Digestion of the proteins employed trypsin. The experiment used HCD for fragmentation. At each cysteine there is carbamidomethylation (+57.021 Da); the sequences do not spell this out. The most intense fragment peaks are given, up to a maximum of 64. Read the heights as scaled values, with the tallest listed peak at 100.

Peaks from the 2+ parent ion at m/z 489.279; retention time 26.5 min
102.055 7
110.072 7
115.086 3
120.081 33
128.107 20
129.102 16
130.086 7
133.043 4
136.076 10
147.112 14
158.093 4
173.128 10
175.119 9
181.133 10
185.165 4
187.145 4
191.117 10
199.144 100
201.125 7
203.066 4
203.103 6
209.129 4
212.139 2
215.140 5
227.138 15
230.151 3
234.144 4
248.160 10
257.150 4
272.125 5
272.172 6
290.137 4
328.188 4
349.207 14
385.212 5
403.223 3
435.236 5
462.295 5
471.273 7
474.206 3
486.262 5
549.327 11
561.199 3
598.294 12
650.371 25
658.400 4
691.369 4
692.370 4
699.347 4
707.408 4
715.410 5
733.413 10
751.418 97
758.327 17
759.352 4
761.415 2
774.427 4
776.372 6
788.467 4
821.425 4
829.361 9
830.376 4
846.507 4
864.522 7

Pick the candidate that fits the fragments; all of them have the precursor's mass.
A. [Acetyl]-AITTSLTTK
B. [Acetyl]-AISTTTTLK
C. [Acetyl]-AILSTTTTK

The answer is A.

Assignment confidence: 0.99
Fragment annotation: a2 (199.144); y7 (751.418); y6 (650.371); y1-H2O (129.102); b2 (227.138); y3 (349.207); y1 (147.112); y5 (549.327); y2 (248.160); y7-H2O (733.413); internal SL-CO (173.128); internal SL (201.125); y1-NH3 (130.086); internal TT (203.103); y4 (462.295); internal IT (215.140); internal TTS-H2O (272.125); internal IT-CO (187.145); internal TTS (290.137); b2-H2O (209.129); b3 (328.188); y2-H2O (230.151)